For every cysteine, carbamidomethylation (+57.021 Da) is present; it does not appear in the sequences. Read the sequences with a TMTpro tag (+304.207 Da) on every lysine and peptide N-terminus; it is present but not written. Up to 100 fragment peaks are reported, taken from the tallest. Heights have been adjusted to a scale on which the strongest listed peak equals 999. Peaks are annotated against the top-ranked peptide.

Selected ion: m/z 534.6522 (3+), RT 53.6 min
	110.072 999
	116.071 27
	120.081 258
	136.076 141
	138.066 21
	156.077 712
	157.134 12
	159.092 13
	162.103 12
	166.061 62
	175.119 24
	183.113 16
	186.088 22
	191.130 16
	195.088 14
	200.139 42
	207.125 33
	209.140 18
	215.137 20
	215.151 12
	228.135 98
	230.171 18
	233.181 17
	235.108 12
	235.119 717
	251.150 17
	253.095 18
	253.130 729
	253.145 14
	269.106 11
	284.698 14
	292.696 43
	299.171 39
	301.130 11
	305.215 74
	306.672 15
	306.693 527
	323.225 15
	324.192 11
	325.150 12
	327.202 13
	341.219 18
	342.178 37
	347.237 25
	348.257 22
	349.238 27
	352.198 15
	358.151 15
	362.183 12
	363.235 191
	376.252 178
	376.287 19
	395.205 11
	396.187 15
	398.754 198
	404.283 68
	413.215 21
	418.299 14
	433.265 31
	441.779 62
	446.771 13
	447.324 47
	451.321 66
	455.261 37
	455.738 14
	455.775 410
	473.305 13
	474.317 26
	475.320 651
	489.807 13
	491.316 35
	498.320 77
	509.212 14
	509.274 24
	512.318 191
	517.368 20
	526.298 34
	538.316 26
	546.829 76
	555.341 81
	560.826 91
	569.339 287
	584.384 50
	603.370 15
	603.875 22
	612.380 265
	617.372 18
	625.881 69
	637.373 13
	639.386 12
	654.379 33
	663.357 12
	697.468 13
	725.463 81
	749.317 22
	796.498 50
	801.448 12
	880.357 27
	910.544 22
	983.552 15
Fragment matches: y1+ +H = 156.077 | y2+ +P = 253.130 | y3+ +V = 352.198 | b1+ +A = 376.252 | b2+ +V = 475.320 | b3+ +H = 612.380 | b3++ = 306.693 | b4+ +L = 725.463 | b4++ = 363.235 | b5+ +A = 796.498 | b5++ = 398.754 | b6+ +N = 910.544 | b6++ = 455.775 | b7++ +L = 512.318 | b8++ +N = 569.339 | b9++ +L = 625.881 | y1-H2O+ = 138.066 | y2-H2O+ = 235.119 | b6-H2O++ = 446.771 | b8-NH3++ = 560.826 | b9-NH3++ = 617.372 | a1+ = 348.257 | a2+ = 447.324 | a3+ = 584.384 | a4+ = 697.468 | int(AN) = 186.088 | int(NL-CO) = 200.139 | int(NL) = 228.135 | int(HL) = 251.150 | int(LAN) = 299.171 | int(NLV) = 327.202 | int(LNL) = 341.219 | int(NLN) = 342.178 | int(ANLN) = 413.215 | int(NLNL) = 455.261 | imm. H = 110.072 | cleaved tag = 305.215
First choice: AVHLANLNLVPH
Conf.: near certain
Other contenders: none found
Molecular formula: C67[13C]7H121N19[15N]2O18 | Theoretical neutral mass: 1600.9374 Da | Share of listed intensity explained: 79% | Bond coverage: 11 of 11 | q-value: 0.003 | Organism: Homo sapiens | Termini: one end was not made by the enzyme

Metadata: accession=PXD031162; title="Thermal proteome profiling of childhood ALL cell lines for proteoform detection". Species of origin: Homo sapiens. Conditions of this sample: material: cells; health: childhood B cell precursor acute lymphoblastic leukemia; extract: soluble protein after heat treatment; fraction: 55. Enzyme used for proteolysis: trypsin. Acquisition details: instrument Q Exactive HF, fragmentation HCD.